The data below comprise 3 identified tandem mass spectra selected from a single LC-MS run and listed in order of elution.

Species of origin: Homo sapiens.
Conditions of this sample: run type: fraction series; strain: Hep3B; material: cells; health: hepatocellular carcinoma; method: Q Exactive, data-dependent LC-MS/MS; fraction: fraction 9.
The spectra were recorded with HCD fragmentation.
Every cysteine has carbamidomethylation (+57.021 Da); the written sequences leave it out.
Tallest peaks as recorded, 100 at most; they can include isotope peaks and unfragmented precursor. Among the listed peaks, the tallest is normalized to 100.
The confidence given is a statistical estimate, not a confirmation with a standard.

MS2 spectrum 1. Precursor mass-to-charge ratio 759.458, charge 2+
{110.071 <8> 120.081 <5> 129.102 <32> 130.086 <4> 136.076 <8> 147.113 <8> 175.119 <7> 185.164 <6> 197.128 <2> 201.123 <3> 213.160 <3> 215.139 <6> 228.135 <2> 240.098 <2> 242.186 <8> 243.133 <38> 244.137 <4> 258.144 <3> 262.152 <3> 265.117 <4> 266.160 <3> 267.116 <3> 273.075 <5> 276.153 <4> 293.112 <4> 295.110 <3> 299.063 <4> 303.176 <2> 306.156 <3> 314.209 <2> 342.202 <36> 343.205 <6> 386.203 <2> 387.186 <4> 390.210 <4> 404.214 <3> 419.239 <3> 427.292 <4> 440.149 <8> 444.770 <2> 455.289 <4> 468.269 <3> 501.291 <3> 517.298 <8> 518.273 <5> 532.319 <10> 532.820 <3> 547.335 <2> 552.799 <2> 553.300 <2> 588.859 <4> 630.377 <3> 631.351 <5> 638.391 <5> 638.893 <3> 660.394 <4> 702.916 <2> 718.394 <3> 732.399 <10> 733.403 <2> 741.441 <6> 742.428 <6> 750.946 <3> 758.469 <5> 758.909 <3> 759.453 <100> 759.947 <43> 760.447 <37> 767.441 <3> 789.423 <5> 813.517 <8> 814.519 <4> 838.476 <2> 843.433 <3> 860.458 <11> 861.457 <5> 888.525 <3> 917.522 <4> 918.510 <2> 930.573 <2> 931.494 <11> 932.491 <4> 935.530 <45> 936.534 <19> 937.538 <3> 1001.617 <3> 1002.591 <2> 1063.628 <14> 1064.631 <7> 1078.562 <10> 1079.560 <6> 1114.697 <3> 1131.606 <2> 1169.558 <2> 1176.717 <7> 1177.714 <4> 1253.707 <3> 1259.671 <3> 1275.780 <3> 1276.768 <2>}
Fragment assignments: {"147.113": "y1", "276.153": "y2", "404.214": "y3", "517.298": "y4", "630.377": "y5", "767.441": "y6", "838.476": "y7", "935.530": "y8", "468.269": "y8^2", "1063.628": "y9", "532.319": "y9^2", "1176.717": "y10", "588.859": "y10^2", "1275.780": "y11", "638.391": "y11^2", "702.916": "y12^2", "243.133": "b2", "342.202": "b3", "455.289": "b4", "888.525": "b8", "444.770": "b8^2", "1001.617": "b9", "1114.697": "b10", "129.102": "y1-H2O", "130.086": "y1-NH3", "258.144": "y2-H2O", "386.203": "y3-H2O", "387.186": "y3-NH3", "917.522": "y8-H2O", "918.510": "y8-NH3", "215.139": "a2", "314.209": "a3", "427.292": "a4", "750.946": "prec-NH3^2", "759.453": "prec^2", "185.164": "internal VI-CO", "213.160": "internal VI", "242.186": "internal IK", "306.156": "internal PAH", "419.239": "internal PAHI", "110.071": "immonium H", "244.137": "b2 M+1", "343.205": "b3 M+1", "532.820": "y9^2 M+1", "638.893": "y11^2 M+1", "936.534": "y8 M+1", "937.538": "y8 M+2", "1064.631": "y9 M+1", "1177.714": "y10 M+1"}
Proposed sequence: LEVIKPAHILQEK (confidence 0.99)
Formula: C70H120N18O19
Share of listed intensity explained: 61%

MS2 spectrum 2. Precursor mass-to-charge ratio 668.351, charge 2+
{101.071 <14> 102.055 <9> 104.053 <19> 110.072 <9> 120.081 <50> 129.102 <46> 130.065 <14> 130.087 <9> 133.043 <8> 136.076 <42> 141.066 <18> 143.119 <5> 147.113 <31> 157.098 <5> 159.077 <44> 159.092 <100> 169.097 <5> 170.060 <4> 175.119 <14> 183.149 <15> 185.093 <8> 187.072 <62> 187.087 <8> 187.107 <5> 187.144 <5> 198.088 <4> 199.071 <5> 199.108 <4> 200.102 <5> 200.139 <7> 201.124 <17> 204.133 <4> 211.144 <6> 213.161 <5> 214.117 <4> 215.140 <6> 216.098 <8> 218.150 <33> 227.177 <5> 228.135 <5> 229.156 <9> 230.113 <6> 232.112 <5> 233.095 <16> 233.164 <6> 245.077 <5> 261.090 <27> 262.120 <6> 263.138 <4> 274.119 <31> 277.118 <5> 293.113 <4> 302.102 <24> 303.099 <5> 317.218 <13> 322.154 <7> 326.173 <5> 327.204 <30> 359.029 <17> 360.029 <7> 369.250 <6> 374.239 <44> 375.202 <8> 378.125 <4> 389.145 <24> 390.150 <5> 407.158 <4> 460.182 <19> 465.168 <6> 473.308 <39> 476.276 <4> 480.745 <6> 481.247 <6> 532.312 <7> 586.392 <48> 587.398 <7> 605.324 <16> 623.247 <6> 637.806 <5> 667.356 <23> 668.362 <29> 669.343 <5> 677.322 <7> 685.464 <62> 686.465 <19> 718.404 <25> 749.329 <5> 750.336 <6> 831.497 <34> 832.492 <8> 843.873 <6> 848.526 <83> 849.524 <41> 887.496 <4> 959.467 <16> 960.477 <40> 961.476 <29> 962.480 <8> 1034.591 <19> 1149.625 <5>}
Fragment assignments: {"147.113": "y1", "218.150": "y2", "317.218": "y3", "374.239": "y4", "473.308": "y5", "586.392": "y6", "685.464": "y7", "848.526": "y8", "1034.591": "y9", "1149.625": "y10", "187.072": "b2", "302.102": "b3", "129.102": "y1-H2O", "130.087": "y1-NH3", "200.139": "y2-H2O", "201.124": "y2-NH3", "831.497": "y8-NH3", "159.077": "a2", "157.098": "internal VG", "213.161": "internal VL", "228.135": "internal GVA", "245.077": "internal ED", "263.138": "internal YV", "327.204": "internal VGVA", "369.250": "internal VLVG", "102.055": "immonium E", "136.076": "immonium Y", "159.092": "immonium W", "587.398": "y6 M+1", "686.465": "y7 M+1", "849.524": "y8 M+1"}
Proposed sequence: GEDWYVLVGVAK (confidence 0.99)
Formula: C63H94N14O18
Share of listed intensity explained: 55%

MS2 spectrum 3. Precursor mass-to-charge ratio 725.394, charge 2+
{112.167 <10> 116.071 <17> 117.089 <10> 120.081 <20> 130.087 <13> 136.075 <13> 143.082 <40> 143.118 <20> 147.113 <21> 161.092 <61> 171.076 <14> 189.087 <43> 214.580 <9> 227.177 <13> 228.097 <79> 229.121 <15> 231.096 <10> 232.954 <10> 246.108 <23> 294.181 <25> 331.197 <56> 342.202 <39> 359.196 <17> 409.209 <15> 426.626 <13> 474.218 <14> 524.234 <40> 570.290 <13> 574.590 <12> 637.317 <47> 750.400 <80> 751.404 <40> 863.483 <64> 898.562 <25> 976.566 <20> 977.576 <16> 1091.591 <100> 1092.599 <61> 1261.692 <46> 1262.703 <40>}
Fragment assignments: {"147.113": "y1", "294.181": "y2", "409.209": "y3", "524.234": "y4", "637.317": "y5", "750.400": "y6", "863.483": "y7", "976.566": "y8", "1091.591": "y9", "1261.692": "y11", "189.087": "b2", "246.108": "b3", "359.196": "b4", "474.218": "b5", "130.087": "y1-NH3", "171.076": "b2-H2O", "228.097": "b3-H2O", "161.092": "a2", "331.197": "a4", "227.177": "internal LL", "342.202": "internal IDL", "120.081": "immonium F", "751.404": "y6 M+1", "977.576": "y8 M+1", "1092.599": "y9 M+1", "1262.703": "y11 M+1"}
Proposed sequence: STGIDLLLLDDFK (confidence 0.99)
Formula: C66H108N14O22
Share of listed intensity explained: 82%